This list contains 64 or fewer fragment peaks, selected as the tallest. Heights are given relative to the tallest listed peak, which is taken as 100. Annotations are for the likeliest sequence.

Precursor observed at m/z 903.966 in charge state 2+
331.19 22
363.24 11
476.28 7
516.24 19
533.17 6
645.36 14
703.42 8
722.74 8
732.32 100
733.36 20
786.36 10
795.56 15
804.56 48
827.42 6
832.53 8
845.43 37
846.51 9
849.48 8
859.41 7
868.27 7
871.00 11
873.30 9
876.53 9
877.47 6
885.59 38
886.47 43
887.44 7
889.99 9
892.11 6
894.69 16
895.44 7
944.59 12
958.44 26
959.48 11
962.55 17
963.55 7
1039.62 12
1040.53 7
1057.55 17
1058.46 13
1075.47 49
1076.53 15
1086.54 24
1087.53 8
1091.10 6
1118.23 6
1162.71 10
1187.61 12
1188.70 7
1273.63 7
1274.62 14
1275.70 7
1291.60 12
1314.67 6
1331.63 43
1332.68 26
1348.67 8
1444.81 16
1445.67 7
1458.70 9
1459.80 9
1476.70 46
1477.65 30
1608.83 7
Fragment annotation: y7 732.32, b10 1075.47, y15++ 804.56, b14 1476.70, y13 1331.63, y8 845.43, b14 isotope 1477.65, y13 isotope 1332.68, y9 958.44, y10 1086.54, y3 331.19, y7 isotope 733.36, y5 or b5-NH3 516.24, b10-H2O 1057.55, b9 962.55, y14 1444.81, y15-H2O++ 795.56, b10 isotope 1076.53, y6 645.36, y12 1274.62, b10-H2O isotope 1058.46, y11 1187.61, b12 1291.60, b3 363.24, y9 isotope 959.48, b11 1162.71, y8 isotope 846.51, b14-H2O 1458.70, b7-H2O 703.42, y10 isotope 1087.53, b13 1348.67, b8 849.48, y14++ 722.74, b4 476.28, y12 isotope 1275.70, y16-H2O++ 859.41, y14 isotope 1445.67, y11 isotope 1188.70, b12-H2O 1273.63, y16++ 868.27, b9 isotope 963.55, y8-H2O 827.42, b5 533.17, y13-NH3 1314.67
Top hit: AQYLGSTQLISEGQPSK [0.99]
Modifications: none | Formula: C78H127N21O28 | Monoisotopic mass: 1805.9159 Da | Explained intensity: 77% | Cleavages seen: 14 of 16 | Precursor neutral mass: 1805.917 Da | Residues whose order the peaks leave open: P15-K17

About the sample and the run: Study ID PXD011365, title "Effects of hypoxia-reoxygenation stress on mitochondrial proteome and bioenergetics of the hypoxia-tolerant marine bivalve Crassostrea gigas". Species sampled: Magallana gigas. Sample details: material: gill mitochondria; extract: phosphoprotein-enriched mitochondrial proteins. Enzyme used for proteolysis: trypsin. Expect fragment mass errors of up to 0.5 m/z.